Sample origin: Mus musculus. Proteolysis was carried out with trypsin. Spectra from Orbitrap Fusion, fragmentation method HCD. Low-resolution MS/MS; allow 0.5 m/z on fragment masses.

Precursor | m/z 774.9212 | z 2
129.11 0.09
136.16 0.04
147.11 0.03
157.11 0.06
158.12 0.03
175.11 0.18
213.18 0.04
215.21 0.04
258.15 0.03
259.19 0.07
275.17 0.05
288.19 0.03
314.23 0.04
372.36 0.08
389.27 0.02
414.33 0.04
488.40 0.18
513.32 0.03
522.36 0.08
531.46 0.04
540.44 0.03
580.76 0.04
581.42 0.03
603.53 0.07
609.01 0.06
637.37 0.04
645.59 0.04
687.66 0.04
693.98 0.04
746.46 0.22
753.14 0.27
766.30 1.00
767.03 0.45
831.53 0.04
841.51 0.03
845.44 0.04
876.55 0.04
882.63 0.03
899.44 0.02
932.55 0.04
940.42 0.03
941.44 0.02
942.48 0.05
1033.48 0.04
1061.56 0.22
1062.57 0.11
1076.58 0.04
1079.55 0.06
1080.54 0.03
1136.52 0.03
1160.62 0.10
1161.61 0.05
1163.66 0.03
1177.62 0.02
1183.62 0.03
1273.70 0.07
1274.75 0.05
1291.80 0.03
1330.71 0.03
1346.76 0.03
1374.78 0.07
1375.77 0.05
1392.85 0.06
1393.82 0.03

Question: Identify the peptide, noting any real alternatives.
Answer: RTQSSLTASEVLTR (almost certain)

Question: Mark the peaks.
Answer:
175.11  y1
389.27  y3
488.40  y4
876.55  y8
1076.58  y10
1163.66  y11
1291.80  y12
1392.85  y13
845.44  b8
932.55  b9
1061.56  b10
1160.62  b11
157.11  y1-H2O
259.19  y2-NH3
372.36  y3-NH3
129.11  a1
746.46  a7
1346.76  a13
766.30  prec-H2O^2+
1062.57  b10 M+1
1161.61  b11 M+1
1393.82  y13 M+1

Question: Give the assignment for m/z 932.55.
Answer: At m/z 932.55 the ion is b9, which denotes the first 9 residues (RTQSSLTAS), charge 1+.